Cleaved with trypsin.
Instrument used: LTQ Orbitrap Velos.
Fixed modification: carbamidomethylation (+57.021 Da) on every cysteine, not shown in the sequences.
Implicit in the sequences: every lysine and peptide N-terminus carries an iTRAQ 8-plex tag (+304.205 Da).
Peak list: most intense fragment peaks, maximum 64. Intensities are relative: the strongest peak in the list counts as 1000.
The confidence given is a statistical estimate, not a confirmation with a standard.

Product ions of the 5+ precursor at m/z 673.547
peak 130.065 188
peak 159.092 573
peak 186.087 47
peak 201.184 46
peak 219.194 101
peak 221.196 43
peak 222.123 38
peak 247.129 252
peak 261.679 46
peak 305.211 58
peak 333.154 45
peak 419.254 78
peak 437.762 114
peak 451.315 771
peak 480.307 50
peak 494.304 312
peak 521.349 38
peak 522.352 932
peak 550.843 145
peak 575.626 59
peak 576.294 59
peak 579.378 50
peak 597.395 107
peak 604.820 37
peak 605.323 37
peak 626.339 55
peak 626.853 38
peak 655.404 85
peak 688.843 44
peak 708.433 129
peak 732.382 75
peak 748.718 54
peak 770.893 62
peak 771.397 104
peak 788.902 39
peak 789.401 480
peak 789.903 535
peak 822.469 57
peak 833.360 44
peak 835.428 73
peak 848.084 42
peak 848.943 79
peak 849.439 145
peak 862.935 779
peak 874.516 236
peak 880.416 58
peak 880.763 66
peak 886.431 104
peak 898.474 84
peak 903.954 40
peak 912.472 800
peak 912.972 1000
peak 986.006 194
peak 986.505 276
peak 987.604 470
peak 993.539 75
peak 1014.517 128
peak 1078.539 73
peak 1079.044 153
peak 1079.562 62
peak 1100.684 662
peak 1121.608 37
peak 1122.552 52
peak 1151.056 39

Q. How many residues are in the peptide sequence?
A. 26 residues long.

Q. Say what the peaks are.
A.
451.315  y(1) +K
522.352  y(2) +A
261.679  y(2)++
708.433  y(3) +W
822.469  y(4) +N
993.539  y(6) +GN
1121.608  y(8) +GA
604.820  y(9)++ +S
770.893  y(12)++ +FGQ
419.254  b(2) +GG
835.428  b(6)
626.339  b(9)++ +LFR
732.382  b(11)++ +PD
789.401  b(12)++ +N
862.935  b(13)++ +F
912.472  b(14)++ +V
986.006  b(15)++ +F
1014.517  b(16)++ +G
1078.539  b(17)++ +Q
688.843  y(11)-NH3++
903.954  b(14)-NH3++
186.087  internal-GQ
333.154  internal-FGQ
159.092  imm. W
305.211  tag ion
605.323  y(9)++ 13C
771.397  y(12)++ 13C
789.903  b(12)++ 13C
912.972  b(14)++ 13C
986.505  b(15)++ 13C
1079.044  b(17)++ 13C

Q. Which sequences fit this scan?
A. GGPFGDLFRPDNFVFGQSGAGNNWAK 99%